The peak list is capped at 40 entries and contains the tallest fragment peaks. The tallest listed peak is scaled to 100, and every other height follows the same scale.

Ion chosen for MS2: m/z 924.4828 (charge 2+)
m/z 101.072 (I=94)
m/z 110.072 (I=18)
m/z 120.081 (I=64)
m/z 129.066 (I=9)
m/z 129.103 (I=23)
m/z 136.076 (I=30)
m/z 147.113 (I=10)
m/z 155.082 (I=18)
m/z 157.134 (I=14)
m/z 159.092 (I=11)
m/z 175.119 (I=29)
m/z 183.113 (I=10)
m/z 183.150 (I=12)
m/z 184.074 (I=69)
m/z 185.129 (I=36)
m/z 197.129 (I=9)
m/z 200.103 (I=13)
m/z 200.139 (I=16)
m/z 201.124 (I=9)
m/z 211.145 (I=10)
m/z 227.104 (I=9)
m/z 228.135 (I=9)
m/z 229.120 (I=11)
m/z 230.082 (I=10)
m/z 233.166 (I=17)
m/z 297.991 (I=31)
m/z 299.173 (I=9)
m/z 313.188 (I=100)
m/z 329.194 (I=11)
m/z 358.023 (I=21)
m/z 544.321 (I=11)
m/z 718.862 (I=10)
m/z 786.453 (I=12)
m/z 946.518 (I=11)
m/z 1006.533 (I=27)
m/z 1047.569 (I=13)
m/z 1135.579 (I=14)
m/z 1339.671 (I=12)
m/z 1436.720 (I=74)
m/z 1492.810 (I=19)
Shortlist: {"LAQVPGFEGYLEQLQR": "very strong, 99%"}
Mods: none; Elemental formula: C84H130N22O25; Calculated mass: 1846.9577 Da; Mass error: -3.6 ppm; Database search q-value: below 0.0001; Organism: Neurospora crassa; Precursor neutral mass: 1846.951 Da
Fragment assignments:
mz,ion
175.12,y1+
544.32,y4+
786.45,y6+
1006.53,y8+
1135.58,y9+
1339.67,y11+
1436.72,y12+
718.86,y12++
185.13,b2+
313.19,b3+
157.13,a2+
155.08,int(PG)
197.13,int(VP)
200.10,int(AQ)
200.14,int(QV-CO)
228.14,int(QV)
299.17,int(AQV)
101.07,imm. Q
120.08,imm. F
136.08,imm. Y

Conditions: Taxon: Neurospora crassa. Conditions of this sample: strain: FGSC 2489; genotype: wild type; medium: Vogel's salts, pre-grown on 2% sucrose; treatment: D-xylose; dose: 2 mM; time: 2 minute. Proteins were cut into peptides with trypsin. Instrument of acquisition: Q Exactive.